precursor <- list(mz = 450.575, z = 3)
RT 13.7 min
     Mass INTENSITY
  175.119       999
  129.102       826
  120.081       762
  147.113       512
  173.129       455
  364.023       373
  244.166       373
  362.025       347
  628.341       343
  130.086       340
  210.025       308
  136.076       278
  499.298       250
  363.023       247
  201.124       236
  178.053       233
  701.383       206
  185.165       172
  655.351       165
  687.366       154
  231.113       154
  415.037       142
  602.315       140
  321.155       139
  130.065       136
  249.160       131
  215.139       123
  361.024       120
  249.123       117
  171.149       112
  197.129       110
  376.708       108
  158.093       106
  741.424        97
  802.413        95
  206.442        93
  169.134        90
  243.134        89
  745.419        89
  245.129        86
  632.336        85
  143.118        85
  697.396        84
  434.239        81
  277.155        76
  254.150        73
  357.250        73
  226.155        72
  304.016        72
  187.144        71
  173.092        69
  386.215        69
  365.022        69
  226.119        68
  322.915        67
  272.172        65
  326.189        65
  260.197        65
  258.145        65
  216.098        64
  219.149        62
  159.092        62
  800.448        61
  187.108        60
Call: EFINTLQDNKK
Estimated probability: 90%
PTMs: none; Monoisotopic mass: 1348.6987 Da; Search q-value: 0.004; Precursor neutral mass: 1348.703 Da
What each peak is: y1 = 147.113, y5 = 632.336, y6 = 745.419, b10++ = 602.315, y1-H2O = 129.102, y1-NH3 = 130.086, a2 = 249.123, Imm-F = 120.081

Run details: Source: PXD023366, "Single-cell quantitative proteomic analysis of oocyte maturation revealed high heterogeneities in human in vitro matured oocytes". This one is from Homo sapiens. The sample: material: oocyte (single cell); time: metaphase II; treatment: in vivo maturation. The protease used was trypsin. Acquisition details: instrument Q Exactive HF, fragmentation HCD.